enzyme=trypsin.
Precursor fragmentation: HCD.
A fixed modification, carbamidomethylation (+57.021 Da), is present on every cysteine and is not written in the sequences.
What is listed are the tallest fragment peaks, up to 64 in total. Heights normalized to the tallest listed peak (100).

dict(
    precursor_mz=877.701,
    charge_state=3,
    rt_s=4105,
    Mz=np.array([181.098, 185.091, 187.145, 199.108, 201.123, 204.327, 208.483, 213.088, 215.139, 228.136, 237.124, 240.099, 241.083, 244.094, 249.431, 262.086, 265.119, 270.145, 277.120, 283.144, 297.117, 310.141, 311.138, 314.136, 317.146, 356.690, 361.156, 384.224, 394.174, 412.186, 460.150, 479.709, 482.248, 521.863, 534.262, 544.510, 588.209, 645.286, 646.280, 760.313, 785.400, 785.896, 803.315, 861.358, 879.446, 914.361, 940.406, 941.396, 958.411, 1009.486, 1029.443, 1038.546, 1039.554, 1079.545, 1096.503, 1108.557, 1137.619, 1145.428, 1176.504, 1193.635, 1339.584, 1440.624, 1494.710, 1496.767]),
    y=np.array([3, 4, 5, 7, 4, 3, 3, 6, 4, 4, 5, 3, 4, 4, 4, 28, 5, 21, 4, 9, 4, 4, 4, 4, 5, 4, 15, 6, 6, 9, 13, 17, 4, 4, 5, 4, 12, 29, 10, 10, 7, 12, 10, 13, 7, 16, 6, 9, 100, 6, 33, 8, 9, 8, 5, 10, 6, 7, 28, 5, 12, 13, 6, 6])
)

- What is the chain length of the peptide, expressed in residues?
  It contains 21 residues.

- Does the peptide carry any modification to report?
  No.

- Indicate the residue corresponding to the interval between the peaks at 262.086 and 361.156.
  Gap 99.070: valine (V), residue mass 99.068.

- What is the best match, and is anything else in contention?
  1) TCVPSCDQGWTYFAPTDFCYR: firm

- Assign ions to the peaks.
  958.411 is y7, 1029.443 is y8, 645.286 is y4, 262.086 is b2, 1176.504 is y9, 270.145 is APT internal, 479.709 is y7²⁺, 361.156 is b3, 861.358 is y6, 460.150 is PSCD internal, 1440.624 is y11, 1339.584 is y10, 588.209 is PSCDQ internal, 760.313 is y5, 283.144 is YF-CO internal, 412.186 is TYF internal, 941.396 is y7-NH3, 199.108 is PT internal, 394.174 is TYF-H2O internal, 940.406 is y7-H2O, 237.124 is TY-CO internal, 265.119 is TY internal, 314.136 is PTD internal, 244.094 is DQ internal, 185.091 is PS internal, 311.138 is YF internal, 181.098 is PT-H2O internal

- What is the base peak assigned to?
  m/z 958.411 is assigned as y7, that is, the last 7 residues (PTDFCYR), charge 1+.

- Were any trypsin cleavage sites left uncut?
  Count: 0.

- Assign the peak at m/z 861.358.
  The peak at m/z 861.358 is assigned to y6, which represents the last 6 residues (TDFCYR), charge 1+.

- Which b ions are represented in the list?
  b2 and b3.